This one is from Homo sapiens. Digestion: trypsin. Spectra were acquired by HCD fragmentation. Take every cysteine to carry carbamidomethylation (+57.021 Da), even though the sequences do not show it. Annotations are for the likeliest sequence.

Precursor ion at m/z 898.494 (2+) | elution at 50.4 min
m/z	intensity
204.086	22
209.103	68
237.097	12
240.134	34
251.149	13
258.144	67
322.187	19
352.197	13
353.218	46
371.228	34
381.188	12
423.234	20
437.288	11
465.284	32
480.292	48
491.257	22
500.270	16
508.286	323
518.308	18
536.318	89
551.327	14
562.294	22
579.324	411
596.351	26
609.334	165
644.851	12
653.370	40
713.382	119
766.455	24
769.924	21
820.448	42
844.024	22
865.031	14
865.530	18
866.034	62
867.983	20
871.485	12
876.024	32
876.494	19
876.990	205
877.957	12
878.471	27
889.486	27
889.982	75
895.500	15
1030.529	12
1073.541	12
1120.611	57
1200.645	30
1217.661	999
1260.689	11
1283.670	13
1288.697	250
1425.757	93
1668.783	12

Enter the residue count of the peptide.
16 residues long.

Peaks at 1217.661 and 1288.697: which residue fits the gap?
The distance between the peaks is 71.036, which fits the residue mass of alanine (A), 71.037.

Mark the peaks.
596.351	y5
653.370	y6
766.455	y7
895.500	y8
1120.611	y10
1217.661	y11
609.334	y11++
1288.697	y12
644.851	y12++
1425.757	y13
713.382	y13++
769.924	y14++
820.448	y15++
258.144	b2
371.228	b3
508.286	b4
579.324	b5
1030.529	b9
1200.645	b11
878.471	y8-NH3
240.134	b2-H2O
353.218	b3-H2O
480.292	a4
551.327	a5
889.486	parent-H2O++
889.982	parent-NH3++
209.103	internal HA
251.149	internal IH
322.187	internal IHA
352.197	internal TIH
423.234	internal TIHA

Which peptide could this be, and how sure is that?
[Carbamyl]-LTIHAPPQELGPPVQR
Match confidence: very high, 99%
Other contenders: none in contention

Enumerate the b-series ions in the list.
b2, b3, b4, b5, b9 and b11.

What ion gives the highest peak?
The signal at m/z 1217.661 is annotated y11: the last 11 residues (PPQELGPPVQR), charge 1+.